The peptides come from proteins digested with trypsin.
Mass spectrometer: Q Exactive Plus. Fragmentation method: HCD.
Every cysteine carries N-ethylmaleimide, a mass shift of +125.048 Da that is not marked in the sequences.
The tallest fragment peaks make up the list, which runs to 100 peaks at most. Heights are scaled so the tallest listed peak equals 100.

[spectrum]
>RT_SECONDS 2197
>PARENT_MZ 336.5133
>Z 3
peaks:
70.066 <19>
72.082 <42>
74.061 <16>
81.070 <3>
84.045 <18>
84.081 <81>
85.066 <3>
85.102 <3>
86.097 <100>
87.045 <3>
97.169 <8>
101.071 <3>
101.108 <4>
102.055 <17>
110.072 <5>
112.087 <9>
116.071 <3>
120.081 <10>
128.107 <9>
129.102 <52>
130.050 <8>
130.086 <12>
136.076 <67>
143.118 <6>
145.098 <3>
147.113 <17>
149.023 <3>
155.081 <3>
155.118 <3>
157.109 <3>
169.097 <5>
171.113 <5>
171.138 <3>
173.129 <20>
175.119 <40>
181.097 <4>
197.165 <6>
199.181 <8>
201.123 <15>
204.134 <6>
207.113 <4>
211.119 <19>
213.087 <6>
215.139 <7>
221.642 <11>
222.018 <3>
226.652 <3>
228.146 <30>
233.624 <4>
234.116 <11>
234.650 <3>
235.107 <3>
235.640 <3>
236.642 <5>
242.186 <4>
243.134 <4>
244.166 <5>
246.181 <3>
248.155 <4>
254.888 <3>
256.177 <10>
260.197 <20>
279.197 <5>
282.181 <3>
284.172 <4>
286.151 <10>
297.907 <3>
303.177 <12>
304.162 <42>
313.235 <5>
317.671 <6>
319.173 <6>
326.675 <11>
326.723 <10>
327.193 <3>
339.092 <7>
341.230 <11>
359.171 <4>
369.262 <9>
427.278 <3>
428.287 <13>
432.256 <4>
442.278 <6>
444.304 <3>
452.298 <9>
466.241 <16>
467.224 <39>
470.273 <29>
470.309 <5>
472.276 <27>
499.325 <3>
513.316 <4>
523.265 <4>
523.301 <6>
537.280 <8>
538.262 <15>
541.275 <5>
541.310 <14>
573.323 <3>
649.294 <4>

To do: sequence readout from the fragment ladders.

The uncharged mass of the precursor at m/z 336.5133 (3+) is 1006.518 Da.

We read the y series from the C-terminus, starting from water plus a proton (19.018):
y1 175.119: +156.101 = R
y2 304.162: +129.043 = E
y3 467.224: +163.062 = Y
y4 538.262: +71.038 = A
Delta mass, final y ion to intact peptide (MH+): 469.26 = residues not identified by this step

From the N-terminus, the b series, with one proton (1.007) as its origin:
b2 228.146: +227.139 = perhaps A + R, or L/I + N, or Q + V (order unknown)
b3 341.230: +113.084 = L/I
b4 470.273: +129.043 = E
b5 541.310: +71.037 = A
MH+ less water exceeds the last b ion by 448.20, corresponding to residues not identified by this step

Together the steps give <227.139>LEAYER, with each open stretch written as its mass. Any L could be I.

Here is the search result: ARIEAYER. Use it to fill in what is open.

AR weighs 227.138, for the gap of 227.139.
Total: 1006.520 Da calculated, 1006.518 Da from the precursor.

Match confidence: 99%
Assigned peaks: 86.097 = Imm-L/I; 136.076 = Imm-Y; 304.162 = y2; 175.119 = y1; 467.224 = y3; 228.146 = b2; 470.273 = b4; 211.119 = b2-NH3; 84.045 = Imm-E-H2O; 102.055 = Imm-E; 538.262 = y4; 541.310 = b5; 341.230 = b3; 234.116 = y3(2+); 286.151 = y2-H2O; 112.087 = Imm-R-NH3; 523.301 = b5-H2O; 442.278 = a4; 313.235 = a3; 649.294 = y5-H2O; 513.316 = a5; 235.640 = b4(2+); 157.109 = y1-H2O